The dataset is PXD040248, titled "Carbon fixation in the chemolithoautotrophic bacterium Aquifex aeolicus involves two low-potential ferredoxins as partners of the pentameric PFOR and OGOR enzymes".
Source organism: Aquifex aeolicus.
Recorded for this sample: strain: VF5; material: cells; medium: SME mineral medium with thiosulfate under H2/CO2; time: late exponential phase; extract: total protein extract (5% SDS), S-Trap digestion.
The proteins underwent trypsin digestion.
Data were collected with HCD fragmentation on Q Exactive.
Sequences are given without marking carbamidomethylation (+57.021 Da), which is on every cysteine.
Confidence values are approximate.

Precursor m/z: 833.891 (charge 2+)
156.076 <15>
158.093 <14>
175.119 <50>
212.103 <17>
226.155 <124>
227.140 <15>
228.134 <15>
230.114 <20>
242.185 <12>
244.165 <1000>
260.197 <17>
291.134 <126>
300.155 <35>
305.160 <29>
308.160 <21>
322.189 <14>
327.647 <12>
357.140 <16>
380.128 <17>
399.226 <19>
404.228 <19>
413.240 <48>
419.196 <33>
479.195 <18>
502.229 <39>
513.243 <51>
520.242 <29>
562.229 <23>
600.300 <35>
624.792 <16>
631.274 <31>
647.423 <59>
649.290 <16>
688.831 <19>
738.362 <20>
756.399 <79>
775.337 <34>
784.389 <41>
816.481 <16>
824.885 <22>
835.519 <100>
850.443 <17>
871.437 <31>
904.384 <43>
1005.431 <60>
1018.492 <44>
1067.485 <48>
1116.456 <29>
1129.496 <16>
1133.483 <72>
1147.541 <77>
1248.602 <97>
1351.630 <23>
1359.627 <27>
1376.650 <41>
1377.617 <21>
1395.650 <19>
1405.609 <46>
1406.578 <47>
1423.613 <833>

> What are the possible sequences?
[Formyl]-YVQTEFDRPGSDPK
Confidence in the match: 0.85
Alternatives: something else 0.15

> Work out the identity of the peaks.
- y2, 244.165
- b12, 1423.613
- b2, 291.134
- y2-H2O, 226.155
- y11, 1248.602
- y7, 756.399
- y10, 1147.541
- b8, 1067.485
- b12-NH3, 1406.578
- b12-H2O, 1405.609
- y9, 1018.492
- y12, 1376.650
- b4-H2O, 502.229
- y6, 600.300
- b3, 419.196
- b5-H2O, 631.274
- y8, 871.437
- b4, 520.242
- y12-NH3, 1359.627
- precursor-H2O++, 824.885
- y13++, 738.362
- int(QT), 230.114
- y12++, 688.831
- int(QT-H2O), 212.103
- y11++, 624.792
- int(PGSD), 357.140
- b5, 649.290
- int(VQ), 228.134
- y2-NH3, 227.140

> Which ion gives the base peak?
Assignment for m/z 244.165: y2, i.e. the last 2 residues (PK), charge 1+.

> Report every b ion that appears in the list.
b2, b3, b4, b5, b8 and b12.

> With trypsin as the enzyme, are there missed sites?
Missed cleavages: none.